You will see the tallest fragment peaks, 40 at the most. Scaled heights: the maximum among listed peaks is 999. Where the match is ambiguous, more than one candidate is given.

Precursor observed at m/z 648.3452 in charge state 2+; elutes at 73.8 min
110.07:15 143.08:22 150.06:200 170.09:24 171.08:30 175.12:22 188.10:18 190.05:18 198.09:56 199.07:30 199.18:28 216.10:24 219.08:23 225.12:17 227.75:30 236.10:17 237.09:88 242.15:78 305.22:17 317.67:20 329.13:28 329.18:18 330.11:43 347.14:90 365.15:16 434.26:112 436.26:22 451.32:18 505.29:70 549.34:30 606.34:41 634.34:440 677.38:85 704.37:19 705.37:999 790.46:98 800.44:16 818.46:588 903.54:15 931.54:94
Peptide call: [TMTpro]-EAEALLQSM
Match probability: 0.99
Also possible: none
Mods: a TMTpro tag on the N-terminus; Elemental formula: C49[13C]7H95N11[15N]2O19S; Cleavages seen: 8 of 8; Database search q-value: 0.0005; From protein: Cytoplasmic dynein 1 intermediate chain 2 (DYNC1I2, Q13409); Residues: 59-67; Order taken from the database: none
Annotated peaks:
110.07 15 n/a
143.08 22 n/a
150.06 200 y1
170.09 24 n/a
171.08 30 n/a
175.12 22 n/a
188.10 18 internal-QS-CO
190.05 18 n/a
198.09 56 internal-QS-H2O
199.07 30 n/a
199.18 28 n/a
216.10 24 internal-QS
219.08 23 y2-H2O
225.12 17 n/a
227.75 30 n/a
236.10 17 n/a
237.09 88 y2
242.15 78 internal-LQ
305.22 17 intact tag
317.67 20 n/a
329.13 28 n/a
329.18 18 internal-LQS
330.11 43 n/a
347.14 90 y3-H2O
365.15 16 y3
434.26 112 b1
436.26 22 n/a
451.32 18 n/a
505.29 70 b2
549.34 30 n/a
606.34 41 a3
634.34 440 b3
677.38 85 a4
704.37 19 n/a
705.37 999 b4
790.46 98 a5
800.44 16 b5-H2O
818.46 588 b5
903.54 15 a6
931.54 94 b6

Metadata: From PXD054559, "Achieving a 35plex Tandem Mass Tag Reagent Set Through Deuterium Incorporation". Source organism: Homo sapiens. Conditions of this sample: material: cells. Proteins were subjected to digestion with trypsin. Fragmentation used: HCD.